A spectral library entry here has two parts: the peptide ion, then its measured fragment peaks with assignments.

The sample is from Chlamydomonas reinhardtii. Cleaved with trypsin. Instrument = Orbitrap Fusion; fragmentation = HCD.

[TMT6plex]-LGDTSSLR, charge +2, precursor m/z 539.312
112.087=2 [immonium R-NH3]; 158.092=4 [y1-NH3]; 173.150=2; 173.473=3; 175.119=24 [y1]
230.171=15 [intact tag]; 271.176=3 [y2-NH3]; 315.260=3 [a1]; 343.255=3 [b1]; 358.208=2 [y3-NH3]
376.276=6; 377.701=1; 388.241=2; 400.275=1 [b2]; 417.757=2
427.194=6; 431.759=2; 444.221=4; 466.294=3; 472.801=5
487.306=2 [a3]; 494.327=1; 495.783=6; 504.335=3; 507.339=10
507.840=100; 515.303=23 [b3]; 517.297=4; 524.301=3; 529.332=2
530.302=10 [precursor-H2O²⁺]; 532.331=4; 535.310=8; 545.316=3; 562.363=1
563.315=27 [y5]; 575.374=4; 606.383=3; 616.348=3 [b4]; 634.377=13
678.346=1 [y6]; 685.372=2 [b5-H2O]; 690.360=2; 703.388=6 [b5]; 735.362=10 [y7]
746.388=2; 761.401=3; 762.419=5 [a6]; 772.407=8 [b6-H2O]; 785.509=2
790.416=19 [b6]; 848.443=9; 857.544=10; 859.563=5; 862.492=2
875.504=5; 902.470=2; 903.488=13; 905.475=7; 906.467=3
920.476=12; 921.508=12; 922.488=29; 923.490=57
Est. probability: 0.99

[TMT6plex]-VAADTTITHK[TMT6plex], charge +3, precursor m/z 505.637
110.071=18 [immonium H]; 173.479=3; 187.145=4 [int TI-CO]; 211.119=3 [int TH-CO]; 215.140=4 [int TI]
230.170=26 [intact tag]; 239.114=7 [int TH]; 257.171=60 [y2²⁺]; 288.203=3; 298.690=4 [y3-H2O²⁺]
301.244=4 [a1]; 307.695=41 [y3²⁺]; 321.195=3; 329.238=10 [b1]; 335.192=6
356.206=3; 362.713=3; 363.706=3; 364.239=5 [y4²⁺]; 371.719=3
375.274=3; 376.276=84 [y1]; 376.711=15; 385.716=15; 400.277=9 [b2]
414.760=4 [y5²⁺]; 419.257=3; 465.285=9 [y6²⁺]; 471.313=15 [b3]; 484.960=3
493.964=3; 495.327=3 [y2-H2O]; 499.634=13 [precursor-H2O³⁺]; 501.786=7; 512.329=4
513.335=92 [y2]; 529.319=3; 579.324=4; 586.341=63 [b4]; 593.839=3 [y9²⁺]
596.372=6 [y3-H2O]; 613.380=4; 614.383=100 [y3]; 643.367=7; 669.379=21 [b5-H2O]
679.388=11; 687.388=43 [b5]; 726.405=5; 727.471=17 [y4]; 744.412=19
752.414=3; 760.443=10 [a6]; 770.426=46 [b6-H2O]; 787.445=4; 788.437=99 [b6]
790.453=4; 828.517=5 [y5]; 857.491=3; 873.529=5 [a7]; 883.512=8 [b7-H2O]
901.524=19 [b7]; 958.561=4; 984.560=9 [b8-H2O]; 1002.570=14 [b8]
Est. probability: 0.99

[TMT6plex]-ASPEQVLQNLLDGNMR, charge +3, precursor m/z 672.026
173.463=14; 173.482=15; 175.119=8 [y1]; 183.149=10; 211.144=7
229.152=8; 230.170=11 [intact tag]; 242.149=7 [int LQ]; 243.150=8; 301.208=8 [b1]
307.671=12; 316.185=7; 353.231=23; 357.206=7; 371.700=12
376.276=36; 388.242=14 [b2]; 421.234=12; 428.243=12; 441.282=7
469.759=16; 477.223=39 [y4]; 489.361=21; 492.763=6; 523.342=12
524.352=9; 534.286=20; 560.401=18; 574.311=6; 592.252=20 [y5]
599.833=6; 600.338=8; 614.335=29 [b4]; 616.352=9; 631.440=19
670.415=26; 689.330=19; 702.477=13; 705.336=48 [y6]; 742.394=100 [b5]
784.468=9; 788.400=23; 813.467=10 [a6]; 818.422=17 [y7]; 841.463=54 [b6]
845.552=8; 855.481=9; 880.550=36; 881.553=38; 901.479=7
902.494=8; 915.448=8; 930.509=6; 932.465=34 [y8]; 954.546=25 [b7]
984.520=22; 1002.535=9; 1043.499=15 [y9-NH3]; 1060.518=28 [y9]; 1074.601=7
1082.602=6 [b8]; 1085.569=14; 1116.620=9; 1173.604=12 [y10]
Est. probability: 0.99